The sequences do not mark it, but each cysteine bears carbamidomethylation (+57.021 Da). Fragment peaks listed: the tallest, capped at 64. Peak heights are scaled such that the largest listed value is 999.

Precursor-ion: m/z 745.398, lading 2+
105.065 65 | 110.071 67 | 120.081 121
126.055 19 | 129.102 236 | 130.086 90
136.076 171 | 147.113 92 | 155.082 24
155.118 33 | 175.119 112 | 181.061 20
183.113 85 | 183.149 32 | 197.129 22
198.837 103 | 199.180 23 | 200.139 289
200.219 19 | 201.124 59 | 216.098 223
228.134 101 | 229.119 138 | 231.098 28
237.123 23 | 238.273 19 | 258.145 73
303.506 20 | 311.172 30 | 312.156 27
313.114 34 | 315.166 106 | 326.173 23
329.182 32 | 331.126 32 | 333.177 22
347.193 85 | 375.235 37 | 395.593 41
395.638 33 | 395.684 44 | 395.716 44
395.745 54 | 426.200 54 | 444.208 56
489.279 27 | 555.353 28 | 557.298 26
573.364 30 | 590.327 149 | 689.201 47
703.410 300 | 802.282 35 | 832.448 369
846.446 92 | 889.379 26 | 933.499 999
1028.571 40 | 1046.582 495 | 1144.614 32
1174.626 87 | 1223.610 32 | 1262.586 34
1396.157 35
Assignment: LDSQLTELTNSIR
Confidence in the match: 99%
Explained intensity: 56% | Protein: Syntaxin, putative (G4LVG4) | Position in protein: 74-86 | Protein's organism: Schistosoma mansoni | Order not shown by the fragments: L1-D2, S3-Q4, S11-I12
Explained peaks: y1 175.119 | y3 375.235 | y4 489.279 | y5 590.327 | y6 703.410 | y7 832.448 | y8 933.499 | y9 1046.582 | b2 229.119 | b4 444.208 | b5 557.298 | y9-H2O 1028.571 | b4-H2O 426.200 | a2 201.124 | internal SQ 216.098 | internal TE 231.098 | internal SQL-H2O 311.172 | internal DSQ-H2O 313.114 | internal NSI 315.166 | internal SQL 329.182 | internal DSQ 331.126

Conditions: Taxon: Schistosoma mansoni. Experimental condition: material: esophageal fragment; time: adult, 45 days after mouse infection. Proteins were digested with trypsin.